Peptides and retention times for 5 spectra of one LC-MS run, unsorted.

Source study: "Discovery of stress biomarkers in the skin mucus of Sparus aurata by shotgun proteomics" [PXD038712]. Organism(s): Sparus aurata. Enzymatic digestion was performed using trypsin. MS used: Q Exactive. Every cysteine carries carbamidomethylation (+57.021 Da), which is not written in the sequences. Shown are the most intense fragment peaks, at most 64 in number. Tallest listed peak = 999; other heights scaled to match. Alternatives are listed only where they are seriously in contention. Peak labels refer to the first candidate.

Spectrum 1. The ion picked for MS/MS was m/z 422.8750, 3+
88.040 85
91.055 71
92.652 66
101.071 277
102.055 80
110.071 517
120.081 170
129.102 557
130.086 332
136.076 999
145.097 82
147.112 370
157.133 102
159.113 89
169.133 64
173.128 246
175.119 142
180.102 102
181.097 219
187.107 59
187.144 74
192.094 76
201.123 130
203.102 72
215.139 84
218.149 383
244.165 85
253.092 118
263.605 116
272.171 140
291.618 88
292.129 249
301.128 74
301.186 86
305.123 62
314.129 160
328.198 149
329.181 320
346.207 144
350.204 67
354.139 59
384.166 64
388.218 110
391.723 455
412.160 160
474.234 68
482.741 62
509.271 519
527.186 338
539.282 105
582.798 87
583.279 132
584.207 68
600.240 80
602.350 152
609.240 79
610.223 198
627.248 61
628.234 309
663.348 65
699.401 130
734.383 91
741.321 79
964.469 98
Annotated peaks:
- y(1) +K, 147.112
- y(2) +A, 218.149
- y(3) +Q, 346.207
- y(4) +Y, 509.271
- b(2) +QY, 292.129
- y(1)-H2O, 129.102
- y(1)-NH3, 130.086
- y(2)-NH3, 201.123
- y(3)-H2O, 328.198
- y(3)-NH3, 329.181
- b(3)-NH3, 412.160
- b(4)-NH3, 527.186
- b(4)-H2O^2, 263.605
- b(5)-H2O, 627.248
- b(5)-NH3, 628.234
- b(5)-H2O^2, 314.129
- b(6)-NH3, 741.321
- a(1), 101.071
- internal TL-CO, 187.144
- internal TL, 215.139
- internal HD, 253.092
- internal YH, 301.128
- internal HDT, 354.139
- D immonium, 88.040
- H immonium, 110.071
- Y immonium, 136.076
Plausible peptides:
1. QYHDTLYQAK (high, 99%)
RT: 22.9 min

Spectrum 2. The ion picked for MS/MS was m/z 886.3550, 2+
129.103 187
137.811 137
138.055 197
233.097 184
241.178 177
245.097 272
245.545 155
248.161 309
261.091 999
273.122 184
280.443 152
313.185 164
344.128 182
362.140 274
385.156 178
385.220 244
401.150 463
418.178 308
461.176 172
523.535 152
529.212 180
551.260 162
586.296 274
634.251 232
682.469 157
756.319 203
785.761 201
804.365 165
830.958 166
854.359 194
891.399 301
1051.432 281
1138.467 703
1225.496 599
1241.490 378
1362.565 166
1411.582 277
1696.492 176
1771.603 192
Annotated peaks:
- y(2) +TK, 248.161
- y(3) +H, 385.220
- y(5) +SN, 586.296
- y(7) +SM, 804.365
- y(8) +S, 891.399
- y(9) +C, 1051.432
- y(10) +S, 1138.467
- y(11) +S, 1225.496
- y(14)^2 +TGQ, 756.319
- b(2) +(ac)-AM(ox), 261.091
- b(3) +T, 362.140
- b(6) +GQS, 634.251
- y(1)-H2O, 129.103
- b(3)-H2O, 344.128
- b(4)-H2O, 401.150
- b(5)-H2O, 529.212
- a(2), 233.097
- precursor-CH4SO^2, 854.359
- internal GQS, 273.122
Plausible peptides:
1. (ac)-AM(ox)TGQSSCSSMSNHTK (high, 99%)
RT: 19.3 min

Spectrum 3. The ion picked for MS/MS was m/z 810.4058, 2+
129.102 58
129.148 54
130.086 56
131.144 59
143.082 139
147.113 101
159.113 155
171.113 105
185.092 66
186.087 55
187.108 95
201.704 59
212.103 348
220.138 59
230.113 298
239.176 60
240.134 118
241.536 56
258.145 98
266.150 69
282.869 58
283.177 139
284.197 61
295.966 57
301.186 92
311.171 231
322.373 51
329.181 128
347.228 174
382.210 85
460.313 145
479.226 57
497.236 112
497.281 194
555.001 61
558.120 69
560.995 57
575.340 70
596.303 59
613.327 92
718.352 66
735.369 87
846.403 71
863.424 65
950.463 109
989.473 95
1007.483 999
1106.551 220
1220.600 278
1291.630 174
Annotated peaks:
- y(1) +K, 147.113
- y(3) +SL, 347.228
- y(4) +L, 460.313
- y(5) +D, 575.340
- y(6) +C, 735.369
- y(7) +Q, 863.424
- y(8) +S, 950.463
- y(9) +G, 1007.483
- y(10) +V, 1106.551
- y(11) +N, 1220.600
- y(12) +A, 1291.630
- b(2) +AA, 143.082
- b(3) +S, 230.113
- b(4) +V, 329.181
- b(7) +ANV, 613.327
- y(1)-H2O, 129.102
- y(1)-NH3, 130.086
- y(7)-NH3, 846.403
- y(9)-H2O, 989.473
- b(3)-H2O, 212.103
- b(4)-H2O, 311.171
- b(5)-H2O, 382.210
- b(6)-NH3, 497.236
- b(7)-NH3, 596.303
- a(4), 301.186
- internal SV-CO, 159.113
- internal VA, 171.113
- internal AN, 186.087
- internal SV, 187.108
- internal ASV-H2O, 240.134
- internal ASV, 258.145
Plausible peptides:
1. AASVANVGSQCDLSLK (high, 99%)
RT: 57.3 min

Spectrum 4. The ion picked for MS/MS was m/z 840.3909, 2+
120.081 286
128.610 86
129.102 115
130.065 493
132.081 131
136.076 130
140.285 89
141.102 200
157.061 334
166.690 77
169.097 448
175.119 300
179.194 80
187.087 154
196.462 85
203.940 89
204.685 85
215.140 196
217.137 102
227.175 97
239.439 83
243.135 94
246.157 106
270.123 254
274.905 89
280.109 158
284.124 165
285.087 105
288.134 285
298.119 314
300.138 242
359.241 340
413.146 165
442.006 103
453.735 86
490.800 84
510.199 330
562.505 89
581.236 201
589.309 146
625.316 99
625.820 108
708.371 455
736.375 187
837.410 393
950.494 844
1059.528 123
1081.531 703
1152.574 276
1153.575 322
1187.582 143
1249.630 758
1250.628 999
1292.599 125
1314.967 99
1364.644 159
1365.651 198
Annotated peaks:
- y(1) +R, 175.119
- y(2) +A, 246.157
- y(3) +I, 359.241
- y(6) +SFD, 708.371
- y(7) +E, 837.410
- y(8) +L, 950.494
- y(9) +M, 1081.531
- y(10) +A, 1152.574
- y(11) +P, 1249.630
- y(11)^2, 625.316
- y(12) +D, 1364.644
- b(2)-H2O, 298.119
- b(3)-H2O, 413.146
- b(4)-H2O, 510.199
- b(5)-H2O, 581.236
- a(2), 288.134
- internal PA-CO, 141.102
- internal PA, 169.097
- internal LE-CO, 215.140
- internal LE, 243.135
- internal DPA, 284.124
- internal PAM, 300.138
- F immonium, 120.081
- y(11)^2 M+1, 625.820
- y(10) M+1, 1153.575
- y(11) M+1, 1250.628
- y(12) M+1, 1365.651
Plausible peptides:
1. EWDPAMLESFDIAR (high, 99%)
RT: 140.5 min

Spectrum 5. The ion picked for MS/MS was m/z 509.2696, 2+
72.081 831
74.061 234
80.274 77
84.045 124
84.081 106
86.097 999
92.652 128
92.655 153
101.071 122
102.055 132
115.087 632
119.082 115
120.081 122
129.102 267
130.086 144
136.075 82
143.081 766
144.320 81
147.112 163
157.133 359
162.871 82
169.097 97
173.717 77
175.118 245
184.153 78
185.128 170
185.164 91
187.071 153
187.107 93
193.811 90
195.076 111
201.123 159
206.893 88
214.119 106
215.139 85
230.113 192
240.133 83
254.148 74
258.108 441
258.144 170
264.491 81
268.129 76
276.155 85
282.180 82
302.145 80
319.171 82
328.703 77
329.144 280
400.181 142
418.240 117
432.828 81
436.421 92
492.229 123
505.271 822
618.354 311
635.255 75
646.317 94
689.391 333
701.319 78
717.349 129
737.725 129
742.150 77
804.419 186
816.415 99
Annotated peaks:
- y(1) +R, 175.118
- y(3) +GS, 319.171
- y(4) +V, 418.240
- y(5) +S, 505.271
- y(6) +I, 618.354
- y(7) +A, 689.391
- y(8) +D, 804.419
- b(2) +AA, 143.081
- b(3) +A, 214.119
- b(4) +D, 329.144
- b(5) +A, 400.181
- y(3)-NH3, 302.145
- a(2), 115.087
- internal AI-CO, 157.133
- internal SV-H2O, 169.097
- internal AI, 185.128
- internal AD, 187.071
- internal SV, 187.107
- internal IS, 201.123
- internal AAD, 258.108
- V immonium, 72.081
- L/I immonium, 86.097
Plausible peptides:
1. AAADAISVGSR (high, 99%)
RT: 27.9 min